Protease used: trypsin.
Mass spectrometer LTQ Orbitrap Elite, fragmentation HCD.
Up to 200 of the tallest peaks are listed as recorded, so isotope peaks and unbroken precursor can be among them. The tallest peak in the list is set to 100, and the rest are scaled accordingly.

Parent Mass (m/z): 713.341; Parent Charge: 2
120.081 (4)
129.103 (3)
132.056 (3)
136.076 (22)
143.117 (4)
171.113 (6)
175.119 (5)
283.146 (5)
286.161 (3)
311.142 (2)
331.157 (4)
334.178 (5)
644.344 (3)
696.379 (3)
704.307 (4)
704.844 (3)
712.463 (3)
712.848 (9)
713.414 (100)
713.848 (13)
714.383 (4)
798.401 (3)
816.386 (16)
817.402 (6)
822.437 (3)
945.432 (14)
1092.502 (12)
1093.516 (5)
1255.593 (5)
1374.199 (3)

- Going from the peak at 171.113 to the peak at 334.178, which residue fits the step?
  The gap amounts to 163.065; the matching residue is tyrosine (Y) at residue mass 163.063.

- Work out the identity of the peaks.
  m/z 175.119: y1
m/z 644.344: y5
m/z 816.386: y7
m/z 945.432: y8
m/z 1092.502: y9
m/z 1255.593: y10
m/z 171.113: b2
m/z 334.178: b3
m/z 798.401: y7-H2O
m/z 143.117: a2
m/z 120.081: Imm-F
m/z 136.076: Imm-Y

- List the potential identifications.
  VAYFEGDNNLQR
ID confidence: firm

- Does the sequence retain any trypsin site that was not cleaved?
  There are none.